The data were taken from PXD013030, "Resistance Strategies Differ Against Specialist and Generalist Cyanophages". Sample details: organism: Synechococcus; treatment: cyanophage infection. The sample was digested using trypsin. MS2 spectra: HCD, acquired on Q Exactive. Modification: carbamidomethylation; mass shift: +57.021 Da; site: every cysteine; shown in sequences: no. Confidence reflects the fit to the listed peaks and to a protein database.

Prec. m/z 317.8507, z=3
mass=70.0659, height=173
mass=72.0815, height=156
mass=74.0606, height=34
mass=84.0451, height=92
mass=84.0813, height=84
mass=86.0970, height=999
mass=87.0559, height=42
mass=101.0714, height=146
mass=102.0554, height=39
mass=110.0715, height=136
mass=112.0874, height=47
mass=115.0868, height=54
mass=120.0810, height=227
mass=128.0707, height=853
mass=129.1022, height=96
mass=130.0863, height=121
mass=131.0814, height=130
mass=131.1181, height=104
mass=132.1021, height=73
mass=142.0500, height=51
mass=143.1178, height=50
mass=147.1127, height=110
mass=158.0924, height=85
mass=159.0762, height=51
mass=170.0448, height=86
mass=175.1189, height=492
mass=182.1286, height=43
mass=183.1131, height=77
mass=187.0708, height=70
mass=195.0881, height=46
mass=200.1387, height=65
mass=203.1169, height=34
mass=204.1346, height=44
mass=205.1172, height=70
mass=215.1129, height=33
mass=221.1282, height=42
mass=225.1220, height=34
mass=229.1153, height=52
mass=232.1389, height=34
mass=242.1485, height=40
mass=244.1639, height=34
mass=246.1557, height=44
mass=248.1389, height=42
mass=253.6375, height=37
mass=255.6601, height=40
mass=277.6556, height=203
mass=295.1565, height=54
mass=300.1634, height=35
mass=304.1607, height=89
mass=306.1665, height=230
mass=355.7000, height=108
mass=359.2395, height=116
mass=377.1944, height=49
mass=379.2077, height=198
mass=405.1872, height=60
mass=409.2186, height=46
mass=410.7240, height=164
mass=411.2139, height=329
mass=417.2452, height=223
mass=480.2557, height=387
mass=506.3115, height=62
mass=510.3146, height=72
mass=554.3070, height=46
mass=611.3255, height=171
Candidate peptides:
1. LQVGHIER | 99%
Modifications: none | Formula: C41H70N14O12 | Calculated mass: 950.5298 Da | Precursor mass error: +0.5 ppm | Backbone bonds with an ion: 6 of 7 | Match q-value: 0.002 | Precursor neutral mass: 950.530 Da | Peptide ends: one end was not made by the enzyme | Order not shown by the fragments: L1-Q2
Assigned peaks:
ion	m/z
imm V	72.0815
imm E-H2O	84.0451
imm L/I	86.0970
imm Q	101.0714
imm E	102.0554
imm H	110.0715
imm R-NH3	112.0874
y1-NH3+	158.0924
y1+	175.1189
internal GH	195.0881
b2-NH3+	225.1220
b2+	242.1485
y4++	277.6556
y2+	304.1607
y5++	306.1665
y6++	355.7000
y7-H2O++	410.7240
y7-NH3++	411.2139
y3+	417.2452
y4+	554.3070
y5+	611.3255